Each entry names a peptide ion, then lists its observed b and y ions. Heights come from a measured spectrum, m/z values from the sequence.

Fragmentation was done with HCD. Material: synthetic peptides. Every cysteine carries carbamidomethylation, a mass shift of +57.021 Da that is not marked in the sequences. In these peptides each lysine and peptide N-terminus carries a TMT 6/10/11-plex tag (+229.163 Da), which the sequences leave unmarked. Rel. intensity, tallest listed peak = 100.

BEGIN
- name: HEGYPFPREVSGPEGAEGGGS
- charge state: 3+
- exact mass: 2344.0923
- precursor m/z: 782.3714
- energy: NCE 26
1. 106.050:8.0 = y1
2. 163.071:20.0 = y2
3. 220.093:8.0 = y3
4. 277.114:33.0 = y4
5. 358.682:14.0 = b4++
6. 406.157:27.0 = y5
7. 407.208:13.0 = b5++
8. 480.742:16.0 = b6++
9. 534.215:12.0 = y7
10. 671.841:11.0 = b9++
11. 716.357:31.0 = b4
12. 721.375:42.0 = b10++
13. 764.891:27.0 = b11++
14. 793.402:42.0 = b12++
15. 815.379:9.0 = y17++
16. 817.332:11.0 = y10
17. 904.364:7.0 = y11
18. 906.449:81.0 = b14++
19. 934.960:66.0 = b15++
20. 970.479:97.0 = b16++
21. 1035.000:100.0 = b17++
22. 1063.511:30.0 = b18++
23. 1385.629:8.0 = y15
END

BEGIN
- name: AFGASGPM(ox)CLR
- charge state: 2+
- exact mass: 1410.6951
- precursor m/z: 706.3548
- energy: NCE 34
1. 175.119:100.0 = y1
2. 288.203:14.0 = y2
3. 301.207:82.0 = b1
4. 448.276:27.0 = b2
5. 505.297:21.0 = b3
6. 663.366:32.0 = b5
7. 720.388:48.0 = b6
8. 749.343:3.0 = y6
9. 817.441:3.0 = b7
10. 836.375:3.0 = y7
11. 907.412:2.0 = y8
12. 964.476:8.0 = b8
13. 1111.502:7.0 = y10
END

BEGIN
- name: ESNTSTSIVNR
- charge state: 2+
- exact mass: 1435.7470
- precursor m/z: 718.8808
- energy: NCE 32
1. 175.119:100.0 = y1
2. 289.162:12.0 = y2
3. 359.213:70.0 = b1
4. 388.230:13.0 = y3
5. 446.245:27.0 = b2
6. 501.314:10.0 = y4
7. 560.288:30.0 = b3
8. 588.346:14.0 = y5
9. 661.335:29.0 = b4
10. 689.394:23.0 = y6
11. 748.367:31.0 = b5
12. 776.426:32.0 = y7
13. 849.415:25.0 = b6
14. 877.474:29.0 = y8
15. 936.447:90.0 = b7
16. 991.517:30.0 = y9
17. 1049.531:91.0 = b8
18. 1078.549:95.0 = y10
19. 1148.600:51.0 = b9
20. 1262.643:67.0 = b10
END

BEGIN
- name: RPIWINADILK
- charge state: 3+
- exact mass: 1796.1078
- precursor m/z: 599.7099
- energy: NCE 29
1. 376.276:23.2 = y1
2. 386.271:3.6 = b1
3. 391.747:3.6 = b4++
4. 448.289:10.7 = b5++
5. 489.360:39.3 = y2
6. 505.311:23.2 = b6++
7. 540.829:17.9 = b7++
8. 598.343:100.0 = b8++
9. 602.444:32.2 = y3
10. 654.885:26.8 = b9++
11. 711.427:8.9 = b10++
12. 717.471:16.1 = y4
13. 782.487:1.8 = b4
14. 788.508:7.1 = y5
15. 895.572:1.8 = b5
16. 902.551:7.1 = y6
17. 1195.678:3.6 = b8
END

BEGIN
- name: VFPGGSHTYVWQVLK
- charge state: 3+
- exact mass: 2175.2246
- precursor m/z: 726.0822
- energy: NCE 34
1. 329.239:11.0 = b1
2. 376.276:73.0 = y1
3. 456.250:37.0 = b7++
4. 476.307:13.0 = b2
5. 489.360:75.0 = y2
6. 506.774:100.0 = b8++
7. 588.306:63.0 = b9++
8. 588.428:61.0 = y3
9. 630.381:3.0 = b4
10. 637.840:82.0 = b10++
11. 687.403:8.0 = b5
12. 701.906:3.0 = y9++
13. 716.487:50.0 = y4
14. 730.880:16.0 = b11++
15. 774.435:28.0 = b6
16. 794.909:25.0 = b12++
17. 844.443:12.0 = b13++
18. 850.970:4.0 = y13++
19. 900.985:4.0 = b14++
20. 902.566:65.0 = y5
21. 911.494:5.0 = b7
22. 1001.635:19.0 = y6
23. 1164.698:9.0 = y7
24. 1265.745:5.0 = y8
END

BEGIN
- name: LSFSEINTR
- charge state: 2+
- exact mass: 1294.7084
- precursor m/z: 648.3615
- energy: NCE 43
1. 175.119:100.0 = y1
2. 276.167:21.0 = y2
3. 343.254:65.0 = b1
4. 390.210:12.0 = y3
5. 430.286:44.0 = b2
6. 433.722:4.0 = y7++
7. 477.238:4.0 = y8++
8. 503.294:48.0 = y4
9. 577.355:30.0 = b3
10. 632.336:6.0 = y5
11. 664.387:44.0 = b4
12. 719.368:11.0 = y6
13. 793.429:87.0 = b5
14. 866.437:16.0 = y7
15. 906.513:12.0 = b6
16. 953.469:47.0 = y8
17. 1020.556:6.0 = b7
END

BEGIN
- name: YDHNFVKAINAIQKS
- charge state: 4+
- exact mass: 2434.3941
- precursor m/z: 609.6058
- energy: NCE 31
1. 106.050:1.0 = y1
2. 296.187:4.0 = y3++
3. 323.163:18.0 = b3++
4. 352.729:3.0 = y4++
5. 380.185:59.0 = b4++
6. 453.719:37.0 = b5++
7. 454.924:38.0 = b7+++
8. 463.308:41.0 = y2
9. 478.603:82.0 = b8+++
10. 503.253:11.0 = b6++
11. 508.260:13.0 = b2
12. 516.298:23.0 = b9+++
13. 554.312:67.0 = b10+++
14. 577.991:92.0 = b11+++
15. 591.366:100.0 = y3
16. 615.686:7.0 = b12+++
17. 645.319:14.0 = b3
18. 658.372:3.0 = b13+++
19. 681.882:8.0 = b7++
20. 704.450:17.0 = y4
21. 715.958:13.0 = y9++
22. 717.401:9.0 = b8++
23. 759.362:2.0 = b4
24. 765.493:11.0 = y10++
25. 773.943:9.0 = b9++
26. 775.488:8.0 = y5
27. 830.964:11.0 = b10++
28. 839.027:8.0 = y11++
29. 866.483:20.0 = b11++
30. 889.530:15.0 = y6
31. 896.048:2.0 = y12++
32. 923.025:4.0 = b12++
33. 1002.615:2.0 = y7
END

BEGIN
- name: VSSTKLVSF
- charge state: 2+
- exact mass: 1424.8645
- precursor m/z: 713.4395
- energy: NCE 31
1. 253.118:2.0 = y2
2. 329.239:23.0 = b1
3. 416.271:6.0 = b2
4. 481.308:22.0 = b5++
5. 503.303:4.0 = b3
6. 537.850:56.0 = b6++
7. 587.384:100.0 = b7++
8. 604.350:3.0 = b4
9. 630.900:42.0 = b8++
10. 822.529:4.0 = y5
11. 923.576:3.0 = y6
12. 1010.608:4.0 = y7
13. 1097.640:20.0 = y8
END

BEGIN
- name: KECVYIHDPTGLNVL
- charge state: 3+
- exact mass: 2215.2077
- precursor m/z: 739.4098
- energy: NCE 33
1. 132.102:2.0 = y1
2. 231.170:4.0 = y2
3. 294.218:1.0 = b1++
4. 358.739:2.0 = b2++
5. 438.754:3.0 = b3++
6. 483.256:10.0 = y9++
7. 488.289:7.0 = b4++
8. 569.820:27.0 = b5++
9. 587.428:1.0 = b1
10. 626.362:34.0 = b6++
11. 694.892:20.0 = b7++
12. 713.419:2.0 = y7
13. 752.405:100.0 = b8++
14. 800.932:1.0 = b9++
15. 851.455:2.0 = b10++
16. 879.966:5.0 = b11++
17. 936.508:4.0 = b12++
18. 975.570:1.0 = b4
19. 993.530:6.0 = b13++
20. 1138.633:4.0 = b5
21. 1251.717:5.0 = b6
END

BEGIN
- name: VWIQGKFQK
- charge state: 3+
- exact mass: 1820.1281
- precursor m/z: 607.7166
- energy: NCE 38
1. 329.239:83.0 = b1
2. 376.276:78.0 = y1
3. 504.334:21.0 = y2
4. 504.834:7.0 = y4++
5. 515.318:40.0 = b2
6. 533.345:25.0 = y5++
7. 585.874:13.0 = b6++
8. 597.374:41.0 = y6++
9. 628.402:25.0 = b3
10. 651.403:25.0 = y3
11. 653.916:33.0 = y7++
12. 659.408:9.0 = b7++
13. 723.437:9.0 = b8++
14. 746.956:100.0 = y8++
15. 756.461:17.0 = b4
16. 813.482:4.0 = b5
17. 1065.682:7.0 = y5
18. 1193.741:6.0 = y6
END

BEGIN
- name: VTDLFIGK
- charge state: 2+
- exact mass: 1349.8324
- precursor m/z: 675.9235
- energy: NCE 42
1. 329.239:40.0 = b1
2. 376.276:21.0 = y1
3. 430.286:10.0 = b2
4. 433.297:57.0 = y2
5. 545.313:100.0 = b3
6. 546.381:31.0 = y3
7. 658.397:40.0 = b4
8. 693.450:23.0 = y4
9. 805.466:43.0 = b5
10. 806.534:23.0 = y5
11. 918.550:11.0 = b6
12. 921.561:8.0 = y6
13. 975.571:4.0 = b7
14. 1022.608:16.0 = y7
END